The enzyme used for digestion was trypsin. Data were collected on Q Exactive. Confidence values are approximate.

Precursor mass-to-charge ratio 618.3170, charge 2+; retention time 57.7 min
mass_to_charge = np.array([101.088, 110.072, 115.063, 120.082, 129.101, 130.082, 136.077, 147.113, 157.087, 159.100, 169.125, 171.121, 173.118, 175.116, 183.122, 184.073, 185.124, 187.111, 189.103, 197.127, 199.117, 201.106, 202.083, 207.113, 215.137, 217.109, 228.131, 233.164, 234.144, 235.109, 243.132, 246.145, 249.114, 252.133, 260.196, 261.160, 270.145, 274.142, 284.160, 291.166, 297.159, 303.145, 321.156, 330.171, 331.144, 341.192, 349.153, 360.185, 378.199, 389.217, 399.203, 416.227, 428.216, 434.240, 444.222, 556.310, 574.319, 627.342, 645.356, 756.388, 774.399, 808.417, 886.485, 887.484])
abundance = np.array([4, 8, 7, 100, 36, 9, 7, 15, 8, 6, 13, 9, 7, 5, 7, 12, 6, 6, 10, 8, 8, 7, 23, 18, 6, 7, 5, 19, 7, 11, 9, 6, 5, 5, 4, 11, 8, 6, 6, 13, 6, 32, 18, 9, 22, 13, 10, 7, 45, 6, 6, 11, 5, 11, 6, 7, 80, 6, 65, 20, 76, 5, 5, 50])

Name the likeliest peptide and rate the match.
GGSFLEAPVSGSK (0.99)

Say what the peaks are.
120.082 (imm. F); 574.319 (y6); 774.399 (y8); 645.356 (y7); 887.484 (y9); 378.199 (y4); 129.101 (y1-H2O); 202.083 (b3); 331.144 (b4-H2O); 756.388 (y8-H2O); 233.164 (internal FL-CO); 207.113 (internal SF-CO); 321.156 (a4); 147.113 (y1); 291.166 (y3); 184.073 (b3-H2O); 235.109 (internal SF); 261.160 (internal FL); 349.153 (b4); 243.132 (internal LE); 197.127 (internal PV); 234.144 (y2); 556.310 (y6-H2O); 360.185 (y4-H2O); 284.160 (internal PVS); 274.142 (y3-NH3); 444.222 (b5-H2O); 215.137 (internal LE-CO); 627.342 (y7-H2O); 428.216 (internal PVSGS)

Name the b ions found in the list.
b3 and b4.

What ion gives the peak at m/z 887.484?
That peak, m/z 887.484, is y9: the last 9 residues (LEAPVSGSK), charge 1+.

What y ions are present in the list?
y1, y2, y3, y4, y6, y7, y8 and y9.